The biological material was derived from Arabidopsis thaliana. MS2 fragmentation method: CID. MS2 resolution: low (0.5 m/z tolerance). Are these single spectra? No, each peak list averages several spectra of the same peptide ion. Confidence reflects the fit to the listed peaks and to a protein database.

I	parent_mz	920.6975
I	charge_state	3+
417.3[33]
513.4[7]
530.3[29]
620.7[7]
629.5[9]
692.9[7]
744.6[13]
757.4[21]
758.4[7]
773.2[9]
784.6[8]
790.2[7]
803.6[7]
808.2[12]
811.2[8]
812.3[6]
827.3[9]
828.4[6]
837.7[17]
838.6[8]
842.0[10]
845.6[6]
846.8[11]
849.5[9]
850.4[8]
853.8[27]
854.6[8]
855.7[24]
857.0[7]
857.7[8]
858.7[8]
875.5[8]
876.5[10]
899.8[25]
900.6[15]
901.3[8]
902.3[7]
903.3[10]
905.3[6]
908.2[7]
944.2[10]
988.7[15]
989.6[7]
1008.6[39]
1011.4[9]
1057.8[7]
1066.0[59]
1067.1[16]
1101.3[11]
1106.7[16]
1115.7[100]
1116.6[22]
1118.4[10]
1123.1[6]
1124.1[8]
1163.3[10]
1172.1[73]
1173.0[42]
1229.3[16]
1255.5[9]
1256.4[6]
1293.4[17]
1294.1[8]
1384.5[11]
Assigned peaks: y3 +NQK[+28.0313] (417.3) | y4 +I (530.3) | y5 +V (629.5) | y6 +D (744.6) | y8 +DE (988.7) | b16^2 (1008.6) | b17^2 +D (1066.0) | b18^2 +V (1115.7) | b19^2 +I (1172.1) | b21^2 +NQ (1293.4) | y4-17 (513.4) | y8 M+1 (989.6)
Proposed peptide: [+28.0313]-K[+28.0313]N[+0.9840]DAS[+79.9663]DDEDEEEEEDEDVINQK[+28.0313] (98%)
Modified residues: dimethylation on the N-terminus, dimethylation on K1, deamidation on N2, phosphorylation on S5 and dimethylation on K22
Share of listed intensity explained: 41%
Cleavages seen: 6 of 21
Order not shown by the fragments: K1-E14, D15-E16, N20-Q21